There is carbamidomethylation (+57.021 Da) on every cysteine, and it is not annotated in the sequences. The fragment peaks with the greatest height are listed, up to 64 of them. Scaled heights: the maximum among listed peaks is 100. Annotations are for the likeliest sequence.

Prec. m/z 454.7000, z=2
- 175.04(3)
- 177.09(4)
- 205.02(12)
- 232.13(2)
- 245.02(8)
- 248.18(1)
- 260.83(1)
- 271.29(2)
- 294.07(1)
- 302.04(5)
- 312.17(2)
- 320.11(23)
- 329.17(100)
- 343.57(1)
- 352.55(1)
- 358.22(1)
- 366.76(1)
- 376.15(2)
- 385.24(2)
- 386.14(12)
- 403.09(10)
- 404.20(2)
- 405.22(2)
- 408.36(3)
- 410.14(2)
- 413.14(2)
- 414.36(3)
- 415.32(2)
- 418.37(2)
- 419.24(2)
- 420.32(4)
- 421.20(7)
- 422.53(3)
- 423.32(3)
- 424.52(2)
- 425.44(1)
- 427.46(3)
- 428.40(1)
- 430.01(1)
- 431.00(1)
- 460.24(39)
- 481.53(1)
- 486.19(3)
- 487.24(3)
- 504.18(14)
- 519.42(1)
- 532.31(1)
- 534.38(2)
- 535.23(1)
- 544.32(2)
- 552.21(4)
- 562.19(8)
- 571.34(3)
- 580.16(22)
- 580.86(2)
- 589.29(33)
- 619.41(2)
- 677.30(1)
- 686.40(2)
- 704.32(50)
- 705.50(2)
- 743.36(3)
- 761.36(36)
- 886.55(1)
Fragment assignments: 175.04 -> y1 +R; 232.13 -> y2 +G; 329.17 -> y3 +P; 460.24 -> y4 +M; 589.29 -> y5 +E; 704.32 -> y6 +D; 761.36 -> y7 +G; 205.02 -> b2 +FG; 320.11 -> b3 +D; 580.16 -> b5 +EM; 571.34 -> y5-H2O; 686.40 -> y6-H2O; 743.36 -> y7-H2O; 302.04 -> b3-H2O; 562.19 -> b5-H2O; 177.09 -> a2; 421.20 -> a4; 552.21 -> a5; 705.50 -> y6 iso1
Assignment: FGDEMPGR [confident, 99%]
Elemental formula: C38H57N11O13S | Mass error: -0.4 ppm | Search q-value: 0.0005 | Measured neutral mass: 907.385 Da | Residues the ladder does not order: none

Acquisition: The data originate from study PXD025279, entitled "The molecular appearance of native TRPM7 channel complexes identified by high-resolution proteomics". Proteolysis: trypsin. The instrument used was LTQ Orbitrap Elite. MS2 resolution: low (0.5 m/z tolerance).